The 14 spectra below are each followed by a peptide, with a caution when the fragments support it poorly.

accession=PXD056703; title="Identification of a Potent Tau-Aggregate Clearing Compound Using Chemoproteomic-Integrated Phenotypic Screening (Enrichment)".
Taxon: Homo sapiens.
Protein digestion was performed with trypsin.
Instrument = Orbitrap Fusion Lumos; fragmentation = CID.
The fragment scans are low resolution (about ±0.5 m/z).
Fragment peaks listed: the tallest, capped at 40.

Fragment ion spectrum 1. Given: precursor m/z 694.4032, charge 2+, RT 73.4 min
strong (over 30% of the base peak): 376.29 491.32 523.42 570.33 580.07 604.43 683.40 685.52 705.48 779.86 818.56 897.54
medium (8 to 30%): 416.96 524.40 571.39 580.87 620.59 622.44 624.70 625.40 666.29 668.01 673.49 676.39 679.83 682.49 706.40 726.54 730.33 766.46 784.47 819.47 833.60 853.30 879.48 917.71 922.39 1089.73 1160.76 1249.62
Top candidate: VQAGDVITIDK(+229.16)
Match probability: 99%
Alternatives: none
Modified residues: a TMT 6/10/11-plex tag on K11
Theoretical neutral mass: 1386.7921 Da
Taxon: Homo sapiens
Identified fragments:
376.29 y1
491.32 y2
570.33 b6
571.39 b6 M+1
604.43 y3
666.29 b7-NH3
683.40 b7
685.52 prec-H2O 2+
705.48 y4
706.40 y4 M+1
766.46 b8-H2O
784.47 b8
818.56 y5
819.47 y5 M+1
879.48 b9-H2O
897.54 b9
917.71 y6
1089.73 y8
1160.76 y9

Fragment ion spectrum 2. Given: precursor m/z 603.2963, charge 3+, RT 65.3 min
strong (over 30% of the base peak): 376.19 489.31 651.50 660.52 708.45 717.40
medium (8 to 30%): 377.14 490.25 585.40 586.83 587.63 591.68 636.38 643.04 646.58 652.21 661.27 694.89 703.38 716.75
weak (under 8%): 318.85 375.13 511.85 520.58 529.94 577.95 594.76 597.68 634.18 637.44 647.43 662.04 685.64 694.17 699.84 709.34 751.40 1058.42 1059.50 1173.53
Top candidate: EEM(+15.99)HLEDSANFIK(+229.16)
Match probability: 60%
Alternatives: none
Identified fragments:
318.85 y3 2+
376.19 y1
377.14 y1 M+1
489.31 y2
490.25 y2 M+1
529.94 b9 2+
586.83 b10 2+
636.38 y3
637.44 y3 M+1
651.50 b11-H2O 2+
660.52 b11 2+
716.75 b12 2+
1058.42 b9
1059.50 b9 M+1

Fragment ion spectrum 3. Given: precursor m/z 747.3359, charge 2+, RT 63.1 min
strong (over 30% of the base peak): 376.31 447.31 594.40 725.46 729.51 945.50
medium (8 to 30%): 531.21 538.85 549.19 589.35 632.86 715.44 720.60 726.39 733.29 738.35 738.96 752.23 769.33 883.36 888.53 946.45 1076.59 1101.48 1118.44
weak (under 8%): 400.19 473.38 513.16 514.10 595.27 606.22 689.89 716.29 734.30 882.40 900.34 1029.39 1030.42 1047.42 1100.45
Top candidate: DNSTMGYMM(+15.99)AK(+229.16)
Match probability: 99%
Alternatives: none
Modified residues: oxidation on M9 and a TMT 6/10/11-plex tag on K11
Theoretical neutral mass: 1492.6563 Da
Identified fragments:
376.31 y1
400.19 b4-H2O
447.31 y2
473.38 y6 2+
531.21 b5-H2O
538.85 y7 2+
549.19 b5
589.35 y8 2+ or b6-NH3
594.40 y3
595.27 y3 M+1
606.22 b6
632.86 y9 2+
689.89 y10 2+
725.46 y4
726.39 y4 M+1
738.35 prec-H2O 2+
752.23 b7-NH3
769.33 b7
882.40 b8-H2O
883.36 b8-NH3
888.53 y5
900.34 b8
945.50 y6
946.45 y6 M+1
1029.39 b9-H2O
1030.42 b9-NH3
1047.42 b9
1076.59 y7
1100.45 b10-H2O
1101.48 b10-NH3
1118.44 b10

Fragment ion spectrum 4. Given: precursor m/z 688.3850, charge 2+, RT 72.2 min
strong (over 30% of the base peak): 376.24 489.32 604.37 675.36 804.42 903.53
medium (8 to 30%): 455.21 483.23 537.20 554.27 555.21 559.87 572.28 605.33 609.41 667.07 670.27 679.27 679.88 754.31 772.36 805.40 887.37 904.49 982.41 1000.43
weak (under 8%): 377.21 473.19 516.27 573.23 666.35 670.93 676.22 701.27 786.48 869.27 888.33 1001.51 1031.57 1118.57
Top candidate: ASVSQVEADLK(+229.16)
Match probability: 99%
Alternatives: none
Modified residues: a TMT 6/10/11-plex tag on K11
Theoretical neutral mass: 1374.7557 Da
Taxon: Homo sapiens
Identified fragments:
376.24 y1
377.21 y1 M+1
455.21 b5-H2O
473.19 b5
489.32 y2
516.27 y7 2+
554.27 b6-H2O
559.87 y8 2+
572.28 b6
573.23 b6 M+1
604.37 y3
605.33 y3 M+1
609.41 y9 2+
675.36 y4
676.22 y4 M+1
679.27 prec-H2O 2+
701.27 b7
754.31 b8-H2O
772.36 b8
786.48 y5-H2O
804.42 y5
805.40 y5 M+1
869.27 b9-H2O
887.37 b9
888.33 b9 M+1
903.53 y6
904.49 y6 M+1
982.41 b10-H2O
1000.43 b10
1001.51 b10 M+1
1031.57 y7
1118.57 y8

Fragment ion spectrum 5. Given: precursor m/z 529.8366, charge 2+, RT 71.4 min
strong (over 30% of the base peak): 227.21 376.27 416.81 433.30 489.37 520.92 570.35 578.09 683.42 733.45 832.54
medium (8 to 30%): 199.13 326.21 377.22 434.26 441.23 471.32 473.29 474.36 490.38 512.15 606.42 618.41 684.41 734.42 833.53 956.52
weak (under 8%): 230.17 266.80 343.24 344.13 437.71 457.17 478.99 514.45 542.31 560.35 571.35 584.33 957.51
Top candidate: IIVDELK(+229.16)
Match probability: 99%
Alternatives: none
Modified residues: a TMT 6/10/11-plex tag on K7
Theoretical neutral mass: 1057.6586 Da
Taxon: Homo sapiens
Identified fragments:
199.13 a2
227.21 b2
326.21 b3
376.27 y1
377.22 y1 M+1
416.81 y5 2+
441.23 b4
471.32 y2-H2O
473.29 y6 2+
489.37 y2
490.38 y2 M+1
520.92 prec-H2O 2+
542.31 a5
570.35 b5
571.35 b5 M+1
618.41 y3
683.42 b6
684.41 b6 M+1
733.45 y4
734.42 y4 M+1
832.54 y5
833.53 y5 M+1

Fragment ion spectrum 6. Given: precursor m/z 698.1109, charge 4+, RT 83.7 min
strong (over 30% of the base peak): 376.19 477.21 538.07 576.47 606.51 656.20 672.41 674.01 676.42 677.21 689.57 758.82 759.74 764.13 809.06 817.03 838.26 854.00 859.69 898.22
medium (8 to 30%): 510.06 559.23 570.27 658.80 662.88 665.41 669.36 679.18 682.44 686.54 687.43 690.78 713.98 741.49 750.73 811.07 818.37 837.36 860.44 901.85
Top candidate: VNESSHYDLAFTDVHFK(+229.16)PGQIR
Match probability: 75%
Alternatives: none
Identified fragments:
538.07 y7 2+
570.27 y5
764.13 y11 2+
837.36 y12 2+
859.69 y20 3+

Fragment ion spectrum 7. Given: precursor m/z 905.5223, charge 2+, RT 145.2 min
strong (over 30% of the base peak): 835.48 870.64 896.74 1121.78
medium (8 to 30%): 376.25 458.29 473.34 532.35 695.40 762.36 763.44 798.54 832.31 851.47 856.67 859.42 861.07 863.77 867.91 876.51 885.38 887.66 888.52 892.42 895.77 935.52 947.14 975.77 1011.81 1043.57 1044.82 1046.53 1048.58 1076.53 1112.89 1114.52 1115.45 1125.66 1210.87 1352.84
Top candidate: (+229.16)-LDNLLNMAYGVK(+229.16) as its M+1 isotope
Match probability: 99%
Alternatives: none
Modified residues: a TMT 6/10/11-plex tag on the N-terminus and a TMT 6/10/11-plex tag on K12
Theoretical neutral mass: 1808.0272 Da
Identified fragments:
376.25 y1
458.29 b2
532.35 y3
695.40 y4
798.54 b5
1043.57 b7
1114.52 b8

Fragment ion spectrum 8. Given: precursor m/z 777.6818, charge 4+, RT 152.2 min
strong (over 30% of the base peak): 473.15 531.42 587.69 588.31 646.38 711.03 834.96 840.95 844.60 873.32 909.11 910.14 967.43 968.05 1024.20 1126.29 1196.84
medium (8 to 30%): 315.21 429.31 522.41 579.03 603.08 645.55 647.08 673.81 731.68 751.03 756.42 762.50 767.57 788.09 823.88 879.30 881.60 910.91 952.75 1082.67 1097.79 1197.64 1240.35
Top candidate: K(+229.16)TEPATGFIDGDLIESFLDISRPK(+229.16)
Match probability: 85%
Alternatives: (+229.16)-KTEPATGFIDGDLIESFLDISRPK(+229.16) 15%
The peaks do not settle the modification site.
Modified residues: a TMT 6/10/11-plex tag on K1 and a TMT 6/10/11-plex tag on K24
Theoretical neutral mass: 3106.6956 Da
Taxon: Homo sapiens
Identified fragments for the leading candidate:
315.21 y3 2+
429.31 b6 2+
473.15 y2
531.42 b8 2+
603.08 y8 2+
645.55 b10 2+ or y15 3+
646.38 y9 2+
673.81 b11 2+
711.03 y10 2+
731.68 b12 2+
756.42 b5
767.57 y11 2+
788.09 b13 2+
823.88 y12 2+
840.95 y21 3+
844.60 b14 2+
879.30 b22 3+
881.60 y13 2+
909.11 b15 2+
910.14 y14 2+
952.75 b16 2+
967.43 y15 2+
1024.20 y16 2+
1082.67 b18 2+
1097.79 y17 2+
1126.29 y18 2+
1196.84 b20 2+
1240.35 b21 2+

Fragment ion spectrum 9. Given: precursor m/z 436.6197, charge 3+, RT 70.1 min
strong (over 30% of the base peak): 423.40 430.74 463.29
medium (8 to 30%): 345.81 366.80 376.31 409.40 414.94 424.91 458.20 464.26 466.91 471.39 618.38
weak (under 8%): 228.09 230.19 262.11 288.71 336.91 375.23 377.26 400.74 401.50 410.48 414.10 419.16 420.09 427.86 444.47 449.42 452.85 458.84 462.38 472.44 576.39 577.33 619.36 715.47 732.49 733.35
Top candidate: K(+229.16)LFNLSK(+229.16)
Match probability: 80%
Alternatives: (+229.16)-KLFNLSK(+229.16) 10%
The peaks do not settle the modification site.
Taxon: Homo sapiens
Identified fragments for the leading candidate:
288.71 y3 2+
336.91 y4-H2O 2+
345.81 y4 2+
366.80 b4 2+
376.31 y1
377.26 y1 M+1
419.16 y5 2+
423.40 b5 2+
430.74 prec-H2O 3+
463.29 y2
464.26 y2 M+1
466.91 b6 2+ or y6-H2O 2+
471.39 b2
472.44 b2 M+1
576.39 y3
577.33 y3 M+1
618.38 b3
619.36 b3 M+1
732.49 b4
733.35 b4 M+1

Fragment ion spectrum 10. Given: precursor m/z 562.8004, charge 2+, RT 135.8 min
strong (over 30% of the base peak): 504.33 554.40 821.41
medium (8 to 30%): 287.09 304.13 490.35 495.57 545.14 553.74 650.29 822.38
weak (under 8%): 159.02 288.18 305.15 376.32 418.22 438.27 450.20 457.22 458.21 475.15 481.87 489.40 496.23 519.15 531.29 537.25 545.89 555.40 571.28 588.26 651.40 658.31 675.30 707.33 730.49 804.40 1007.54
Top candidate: (+229.16)-GYSLGNWV
Match probability: 99%
Alternatives: none
Modified residues: a TMT 6/10/11-plex tag on the N-terminus
Theoretical neutral mass: 1123.5865 Da
Taxon: Gallus gallus
Identified fragments:
159.02 Imm-W
287.09 b1
304.13 y2
418.22 y3
450.20 b2
458.21 y4-NH3
475.15 y4
537.25 b3
553.74 prec-H2O 2+
588.26 y5
650.29 b4
651.40 b4 M+1
707.33 b5
804.40 b6-NH3
821.41 b6
822.38 b6 M+1
1007.54 b7

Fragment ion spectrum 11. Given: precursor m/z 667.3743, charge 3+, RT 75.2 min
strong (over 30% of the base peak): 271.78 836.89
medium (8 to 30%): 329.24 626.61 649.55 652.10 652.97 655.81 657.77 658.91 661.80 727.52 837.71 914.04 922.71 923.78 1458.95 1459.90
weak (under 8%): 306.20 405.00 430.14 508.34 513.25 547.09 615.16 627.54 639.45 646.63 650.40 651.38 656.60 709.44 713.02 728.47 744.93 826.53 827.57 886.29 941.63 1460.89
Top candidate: (+229.16)-GLLLTVNTSSQN(+0.98)GRPGR
Match probability: 70%
Alternatives: (+229.16)-GLLLTVN(+0.98)TSSQNGRPGR 15%
The peaks do not settle the modification site.
Identified fragments for the leading candidate:
271.78 y5 2+
329.24 y3
513.25 b3
626.61 b4
627.54 b4 M+1
639.45 y6-H2O
661.80 prec-H2O 3+
709.44 b5-H2O
727.52 b5
826.53 b6
827.57 b14-H2O 2+
836.89 b14 2+
922.71 b7-H2O
923.78 b7-H2O M+1
941.63 y9-H2O
1458.95 b12

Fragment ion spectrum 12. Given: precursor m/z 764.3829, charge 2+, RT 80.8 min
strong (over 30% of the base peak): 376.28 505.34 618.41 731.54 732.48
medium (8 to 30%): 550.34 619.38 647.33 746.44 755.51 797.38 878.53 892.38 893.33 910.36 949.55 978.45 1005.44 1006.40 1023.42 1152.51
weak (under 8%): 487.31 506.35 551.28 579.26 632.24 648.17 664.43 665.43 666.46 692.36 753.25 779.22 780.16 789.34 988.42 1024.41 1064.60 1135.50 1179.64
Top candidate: SFNDDAM(+15.99)LIEK(+229.16)
Match probability: 99%
Alternatives: none
Modified residues: oxidation on M7 and a TMT 6/10/11-plex tag on K11
Theoretical neutral mass: 1526.7490 Da
Taxon: Homo sapiens
Identified fragments:
376.28 y1
487.31 y2-H2O
505.34 y2
506.35 y2 M+1
579.26 b5
618.41 y3
619.38 y3 M+1
632.24 b6-H2O
647.33 y9 2+
731.54 y4
755.51 prec-H2O 2+
779.22 b7-H2O
797.38 b7
878.53 y5
892.38 b8-H2O
910.36 b8
949.55 y6
1005.44 b9-H2O
1023.42 b9
1024.41 b9 M+1
1064.60 y7
1135.50 b10-NH3
1152.51 b10
1179.64 y8

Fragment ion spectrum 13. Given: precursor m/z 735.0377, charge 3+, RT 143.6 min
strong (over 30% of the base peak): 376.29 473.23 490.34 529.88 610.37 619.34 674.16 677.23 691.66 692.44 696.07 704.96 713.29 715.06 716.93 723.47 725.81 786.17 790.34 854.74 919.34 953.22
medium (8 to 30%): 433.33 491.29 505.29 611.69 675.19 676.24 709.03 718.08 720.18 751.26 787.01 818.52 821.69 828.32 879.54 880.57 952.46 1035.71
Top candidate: QAFTPSSTMMEVFLQEK(+229.16)
Match probability: 45%
Alternatives: none
Identified fragments:
376.29 y1
505.29 y2
786.17 b14 2+ or y11 2+

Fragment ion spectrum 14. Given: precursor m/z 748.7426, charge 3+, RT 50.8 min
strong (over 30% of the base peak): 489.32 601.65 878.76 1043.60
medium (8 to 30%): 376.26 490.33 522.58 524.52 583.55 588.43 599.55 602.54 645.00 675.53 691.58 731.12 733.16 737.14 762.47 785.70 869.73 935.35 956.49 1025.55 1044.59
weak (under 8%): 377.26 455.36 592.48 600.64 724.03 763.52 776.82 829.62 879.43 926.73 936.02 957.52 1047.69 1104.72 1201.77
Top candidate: K(+229.16)PQEEDSPGPSTSSVLK(+229.16)
Match probability: 75%
Alternatives: (+229.16)-KPQEEDSPGPSTSSVLK(+229.16) 20%
The peaks do not settle the modification site.
Taxon: Homo sapiens
Identified fragments for the leading candidate:
376.26 y1
377.26 y1 M+1
455.36 b2
489.32 y2
490.33 y2 M+1
522.58 b7 2+
524.52 y8 2+
588.43 y3
592.48 y10-H2O 2+
599.55 b9 2+
601.65 y10 2+
645.00 y11 2+
675.53 y4
691.58 b11 2+
762.47 y5
763.52 y5 M+1
785.70 b13 2+
878.76 b15 2+
956.49 b6
957.52 b6 M+1
1025.55 b7-H2O
1043.60 b7
1044.59 b7 M+1
1047.69 y8
1104.72 y9
1201.77 y10